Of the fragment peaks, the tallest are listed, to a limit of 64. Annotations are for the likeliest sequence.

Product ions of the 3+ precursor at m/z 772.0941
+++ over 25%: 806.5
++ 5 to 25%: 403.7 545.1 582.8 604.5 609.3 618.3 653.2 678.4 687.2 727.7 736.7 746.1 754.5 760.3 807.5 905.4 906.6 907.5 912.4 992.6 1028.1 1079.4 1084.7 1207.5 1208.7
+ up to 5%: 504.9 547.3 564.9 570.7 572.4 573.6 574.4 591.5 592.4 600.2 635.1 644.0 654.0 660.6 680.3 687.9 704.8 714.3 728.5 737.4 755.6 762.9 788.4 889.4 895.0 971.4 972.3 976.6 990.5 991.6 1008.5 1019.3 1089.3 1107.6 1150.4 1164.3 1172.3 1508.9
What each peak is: 572.4 y5; 806.5 y7; 905.4 y8; 992.6 y9; 1079.4 y10; 1207.5 y12; 604.5 y12 2+; 912.4 y18 2+; 976.6 y19 2+; 1008.5 b10; 504.9 b10 2+; 1107.6 b11; 582.8 b12 2+; 618.3 b13 2+; 1508.9 b16; 971.4 b20 2+; 1028.1 b21 2+; 1084.7 b22 2+; 788.4 y7-H2O; 889.4 b9-H2O; 990.5 b10-H2O; 609.3 b13-H2O 2+; 907.5 b9 or b19 2+; 807.5 y7 iso1; 906.6 y8 iso1; 991.6 b10-H2O iso1; 1208.7 y12 iso1
Leading candidate: SSSTKTTTITVGASSVPHAQILK, probability 99%
Modified residues: none | Theoretical neutral mass: 2313.2540 Da | Share of listed intensity explained: 62% | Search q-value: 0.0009 | Species: Lactiplantibacillus plantarum | Stretches of unproven order: S1-T4, T6-T10, P17-H18, A19-Q20

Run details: This sample is of Lactiplantibacillus plantarum WCFS1 origin. Proteins were cut into peptides with trypsin. The fragmentation method was CID, and the measurements were made on LTQ Orbitrap. Expect fragment mass errors of up to 0.5 m/z.